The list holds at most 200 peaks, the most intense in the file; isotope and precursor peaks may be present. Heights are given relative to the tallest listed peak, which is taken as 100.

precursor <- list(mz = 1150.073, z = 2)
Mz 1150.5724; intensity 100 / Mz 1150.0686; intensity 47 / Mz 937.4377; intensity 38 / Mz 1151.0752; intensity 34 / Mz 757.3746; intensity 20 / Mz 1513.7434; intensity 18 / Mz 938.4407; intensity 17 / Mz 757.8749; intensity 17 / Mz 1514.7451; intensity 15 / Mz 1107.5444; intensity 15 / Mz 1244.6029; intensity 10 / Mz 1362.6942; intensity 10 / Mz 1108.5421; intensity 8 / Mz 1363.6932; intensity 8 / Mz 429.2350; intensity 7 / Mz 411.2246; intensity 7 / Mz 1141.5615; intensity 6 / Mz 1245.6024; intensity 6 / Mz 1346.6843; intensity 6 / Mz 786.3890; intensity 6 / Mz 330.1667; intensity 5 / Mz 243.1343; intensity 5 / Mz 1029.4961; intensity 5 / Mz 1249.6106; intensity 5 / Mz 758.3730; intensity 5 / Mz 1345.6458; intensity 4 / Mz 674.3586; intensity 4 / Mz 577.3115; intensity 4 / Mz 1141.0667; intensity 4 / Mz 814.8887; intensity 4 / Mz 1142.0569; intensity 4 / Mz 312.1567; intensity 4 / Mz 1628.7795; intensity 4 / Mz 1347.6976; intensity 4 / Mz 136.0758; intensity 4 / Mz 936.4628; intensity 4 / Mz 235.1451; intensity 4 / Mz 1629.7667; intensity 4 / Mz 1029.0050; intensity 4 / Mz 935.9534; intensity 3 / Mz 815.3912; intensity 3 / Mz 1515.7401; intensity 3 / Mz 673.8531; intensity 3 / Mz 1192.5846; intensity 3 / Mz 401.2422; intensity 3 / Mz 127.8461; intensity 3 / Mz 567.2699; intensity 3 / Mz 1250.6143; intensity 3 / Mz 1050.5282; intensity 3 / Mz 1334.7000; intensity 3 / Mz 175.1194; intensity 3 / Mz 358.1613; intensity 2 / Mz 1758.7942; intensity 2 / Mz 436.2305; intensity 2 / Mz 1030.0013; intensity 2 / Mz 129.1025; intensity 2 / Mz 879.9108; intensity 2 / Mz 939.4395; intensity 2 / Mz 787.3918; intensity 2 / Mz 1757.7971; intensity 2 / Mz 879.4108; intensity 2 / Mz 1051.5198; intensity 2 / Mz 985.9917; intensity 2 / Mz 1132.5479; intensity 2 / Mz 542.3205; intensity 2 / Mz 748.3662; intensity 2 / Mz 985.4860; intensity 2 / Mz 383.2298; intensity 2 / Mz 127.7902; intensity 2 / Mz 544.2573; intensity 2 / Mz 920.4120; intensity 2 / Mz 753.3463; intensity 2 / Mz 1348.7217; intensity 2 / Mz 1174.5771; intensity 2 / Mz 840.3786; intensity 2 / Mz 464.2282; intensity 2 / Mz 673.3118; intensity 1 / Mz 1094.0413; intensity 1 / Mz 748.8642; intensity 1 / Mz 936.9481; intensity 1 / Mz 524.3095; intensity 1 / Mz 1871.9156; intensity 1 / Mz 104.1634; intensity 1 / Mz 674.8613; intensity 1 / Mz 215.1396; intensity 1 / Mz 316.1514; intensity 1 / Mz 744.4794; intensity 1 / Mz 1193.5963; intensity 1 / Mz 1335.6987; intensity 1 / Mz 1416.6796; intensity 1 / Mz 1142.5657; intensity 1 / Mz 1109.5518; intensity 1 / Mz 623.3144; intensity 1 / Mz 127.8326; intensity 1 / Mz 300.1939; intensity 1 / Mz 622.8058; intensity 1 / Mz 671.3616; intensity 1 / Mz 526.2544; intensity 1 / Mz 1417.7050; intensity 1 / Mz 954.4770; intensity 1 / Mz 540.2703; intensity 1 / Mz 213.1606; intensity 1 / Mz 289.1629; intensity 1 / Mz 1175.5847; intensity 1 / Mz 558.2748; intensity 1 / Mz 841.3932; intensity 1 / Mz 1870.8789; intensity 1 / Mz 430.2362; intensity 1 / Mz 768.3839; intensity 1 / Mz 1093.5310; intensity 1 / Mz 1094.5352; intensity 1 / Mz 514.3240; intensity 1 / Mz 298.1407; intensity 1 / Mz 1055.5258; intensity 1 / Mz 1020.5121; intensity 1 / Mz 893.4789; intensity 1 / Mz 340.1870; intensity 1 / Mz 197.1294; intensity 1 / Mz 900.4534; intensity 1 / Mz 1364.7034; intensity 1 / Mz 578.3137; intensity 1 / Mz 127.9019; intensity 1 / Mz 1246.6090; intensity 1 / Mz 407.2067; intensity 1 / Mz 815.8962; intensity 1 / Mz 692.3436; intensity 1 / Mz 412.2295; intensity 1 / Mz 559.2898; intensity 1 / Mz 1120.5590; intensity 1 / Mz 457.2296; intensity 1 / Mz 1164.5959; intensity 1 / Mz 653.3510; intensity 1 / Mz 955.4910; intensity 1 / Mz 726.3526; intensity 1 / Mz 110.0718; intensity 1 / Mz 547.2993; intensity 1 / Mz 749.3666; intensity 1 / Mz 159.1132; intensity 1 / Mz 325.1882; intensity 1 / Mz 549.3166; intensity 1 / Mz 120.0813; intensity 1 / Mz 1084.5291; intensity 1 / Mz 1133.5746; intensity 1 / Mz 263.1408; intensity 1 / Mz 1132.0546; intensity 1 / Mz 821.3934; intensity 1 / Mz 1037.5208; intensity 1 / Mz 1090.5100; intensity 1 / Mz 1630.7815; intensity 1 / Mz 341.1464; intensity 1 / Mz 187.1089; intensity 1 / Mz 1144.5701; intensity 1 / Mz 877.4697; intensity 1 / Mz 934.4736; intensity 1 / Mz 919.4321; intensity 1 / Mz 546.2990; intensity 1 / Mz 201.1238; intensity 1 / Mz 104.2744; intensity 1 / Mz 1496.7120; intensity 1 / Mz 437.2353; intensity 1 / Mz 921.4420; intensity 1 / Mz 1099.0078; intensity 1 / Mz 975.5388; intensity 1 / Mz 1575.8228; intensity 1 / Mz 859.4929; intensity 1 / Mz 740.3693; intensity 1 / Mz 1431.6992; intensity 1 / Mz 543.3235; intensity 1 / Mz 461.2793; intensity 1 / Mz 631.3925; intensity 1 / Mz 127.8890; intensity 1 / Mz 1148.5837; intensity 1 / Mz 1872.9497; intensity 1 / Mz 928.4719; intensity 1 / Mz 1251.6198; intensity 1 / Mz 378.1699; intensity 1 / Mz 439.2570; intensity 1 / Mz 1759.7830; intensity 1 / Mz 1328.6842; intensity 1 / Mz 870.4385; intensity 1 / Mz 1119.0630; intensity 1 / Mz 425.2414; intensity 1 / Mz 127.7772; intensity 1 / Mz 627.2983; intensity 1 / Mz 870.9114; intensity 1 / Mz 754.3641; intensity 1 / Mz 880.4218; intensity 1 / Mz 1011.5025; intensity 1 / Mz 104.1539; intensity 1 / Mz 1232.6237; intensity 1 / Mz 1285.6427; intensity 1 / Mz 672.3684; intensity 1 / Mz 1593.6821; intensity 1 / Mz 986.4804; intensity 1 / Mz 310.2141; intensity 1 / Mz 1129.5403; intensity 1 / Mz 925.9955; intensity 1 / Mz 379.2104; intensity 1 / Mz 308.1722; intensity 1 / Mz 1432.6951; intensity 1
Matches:
#1 IESVLEDPATHGIPSWMFNR (high, 99%)
Modified residues: none
Elemental formula: C103H155N27O31S
Calculated mass: 2298.1103 Da
Intensity explained: 84%
Bond coverage: 19 of 19
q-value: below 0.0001
Organism: Methanococcus maripaludis
Order not fixed by the main ion series: none
Ions assigned: 110.0718 (imm(H)) | 120.0813 (imm(F)) | 159.1132 (internal-SV-CO) | 175.1194 (y1) | 187.1089 (internal-SV) | 213.1606 (internal-VL) | 215.1396 (a2) | 243.1343 (b2) | 289.1629 (y2) | 298.1407 (internal-ESV-H2O) | 300.1939 (internal-SVL) | 308.1722 (internal-HGI) | 312.1567 (b3-H2O) | 316.1514 (internal-ESV) | 330.1667 (b3) | 358.1613 (internal-LED) | 401.2422 (a4) | 407.2067 (internal-PATH) | 411.2246 (b4-H2O) | 412.2295 (b4-H2O 13C) | 429.2350 (b4) | 430.2362 (b4 13C) | 436.2305 (y3) | 437.2353 (y3 13C) | 457.2296 (internal-VLED) | 464.2282 (internal-PATHG) | 514.3240 (a5) | 524.3095 (b5-H2O) | 542.3205 (b5) | 543.3235 (b5 13C) | 567.2699 (y4) | 577.3115 (internal-PATHGI) | 578.3137 (internal-PATHGI 13C) | 622.8058 (y10^2) | 653.3510 (b6-H2O) | 671.3616 (b6) | 672.3684 (b6 13C) | 748.3662 (y13-H2O^2) | 748.8642 (y13-H2O^2 13C) | 749.3666 (y13-H2O^2 13C2) | 753.3463 (y5) | 757.3746 (y13^2) | 757.8749 (y13^2 13C) | 758.3730 (y13^2 13C2) | 768.3839 (b7-H2O) | 786.3890 (b7) | 787.3918 (b7 13C) | 814.8887 (y14^2) | 815.3912 (y14^2 13C) | 815.8962 (y14^2 13C2) | 840.3786 (y6) | 879.4108 (y15^2) | 879.9108 (y15^2 13C) | 919.4321 (y7-H2O) | 920.4120 (y7-NH3) | 935.9534 (y16^2) | 936.4628 (y16^2 13C) | 937.4377 (y7) | 938.4407 (y7 13C) | 939.4395 (y7 13C2) | 954.4770 (b9) | 985.4860 (y17^2) | 985.9917 (y17^2 13C) | 1029.0050 (y18^2) | 1037.5208 (b10-H2O) | 1050.5282 (y8) | 1055.5258 (b10) | 1084.5291 (y19-H2O^2) | 1090.5100 (y9-NH3) | 1093.5310 (y19^2) | 1094.0413 (y19^2 13C) | 1094.5352 (y19^2 13C2) | 1107.5444 (y9) | 1108.5421 (y9 13C) | 1109.5518 (y9 13C2) | 1141.0667 (precursor-H2O^2) | 1141.5615 (precursor-NH3^2) | 1142.0569 (precursor-NH3^2 13C) | 1142.5657 (precursor-NH3^2 13C2) | 1150.0686 (precursor^2) | 1150.5724 (precursor^2 13C) | 1151.0752 (precursor^2 13C2) | 1164.5959 (a11) | 1174.5771 (b11-H2O) | 1175.5847 (b11-H2O 13C) | 1192.5846 (b11) | 1193.5963 (b11 13C) | 1244.6029 (y10) | 1245.6024 (y10 13C) | 1246.6090 (y10 13C2) | 1249.6106 (b12) | 1250.6143 (b12 13C) | 1251.6198 (b12 13C2) | 1334.7000 (a13) | 1335.6987 (a13 13C) | 1345.6458 (y11) | 1362.6942 (b13) | 1363.6932 (b13 13C) | 1364.7034 (b13 13C2) | 1416.6796 (y12) | 1496.7120 (y13-NH3) | 1513.7434 (y13) | 1514.7451 (y13 13C) | 1515.7401 (y13 13C2) | 1628.7795 (y14) | 1757.7971 (y15) | 1758.7942 (y15 13C) | 1759.7830 (y15 13C2) | 1870.8789 (y16)

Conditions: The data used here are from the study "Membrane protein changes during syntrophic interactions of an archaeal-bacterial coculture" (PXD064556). The study covers Nitratidesulfovibrio vulgaris str. Hildenborough and Methanococcus maripaludis S2. Sample conditions: treatment: monoculture; material: whole cells; medium: CCMA medium, anaerobic, 37 °C; time: stationary phase. Proteins were subjected to digestion with trypsin. The fragmentation method was HCD, and the measurements were made on Orbitrap Exploris 480.